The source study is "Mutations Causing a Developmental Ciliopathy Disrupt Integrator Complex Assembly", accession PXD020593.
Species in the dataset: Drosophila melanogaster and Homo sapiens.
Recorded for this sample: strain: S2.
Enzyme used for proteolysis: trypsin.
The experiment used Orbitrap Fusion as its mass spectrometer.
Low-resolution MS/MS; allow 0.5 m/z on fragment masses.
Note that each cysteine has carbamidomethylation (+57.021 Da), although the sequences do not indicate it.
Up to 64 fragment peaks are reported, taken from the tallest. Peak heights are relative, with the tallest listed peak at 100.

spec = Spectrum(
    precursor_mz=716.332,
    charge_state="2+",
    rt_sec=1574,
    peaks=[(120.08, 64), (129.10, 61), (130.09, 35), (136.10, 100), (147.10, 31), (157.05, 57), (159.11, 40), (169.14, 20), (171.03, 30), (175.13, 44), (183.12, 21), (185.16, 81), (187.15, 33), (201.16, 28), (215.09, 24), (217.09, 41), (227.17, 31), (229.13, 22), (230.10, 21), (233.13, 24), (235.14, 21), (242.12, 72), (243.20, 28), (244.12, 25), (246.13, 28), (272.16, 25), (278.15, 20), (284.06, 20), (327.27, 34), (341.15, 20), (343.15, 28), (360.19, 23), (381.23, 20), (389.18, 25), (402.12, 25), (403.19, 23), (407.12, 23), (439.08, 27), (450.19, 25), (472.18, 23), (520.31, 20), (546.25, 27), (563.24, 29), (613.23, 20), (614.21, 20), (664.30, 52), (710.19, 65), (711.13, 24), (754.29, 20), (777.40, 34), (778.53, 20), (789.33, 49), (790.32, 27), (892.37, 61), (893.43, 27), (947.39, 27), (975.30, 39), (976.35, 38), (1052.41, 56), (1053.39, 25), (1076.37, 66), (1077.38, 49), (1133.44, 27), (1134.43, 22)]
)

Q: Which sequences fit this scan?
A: TDYCDLTLQFR
Confidence: 0.99

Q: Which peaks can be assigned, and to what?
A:
immonium Y	136.10
immonium F	120.08
y7	892.37
y1-H2O	157.05
y8	1052.41
y5	664.30
y1	175.13
b2	217.09
y6	777.40
y4	563.24
y4-NH3	546.25
y7 M+1	893.43
y8 M+1	1053.39
y6^2+	389.18
y3	450.19
y6 M+1	778.53

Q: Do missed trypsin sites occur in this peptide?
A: None present.

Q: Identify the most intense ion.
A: Peak m/z 136.10 -> immonium Y: the immonium ion of tyrosine.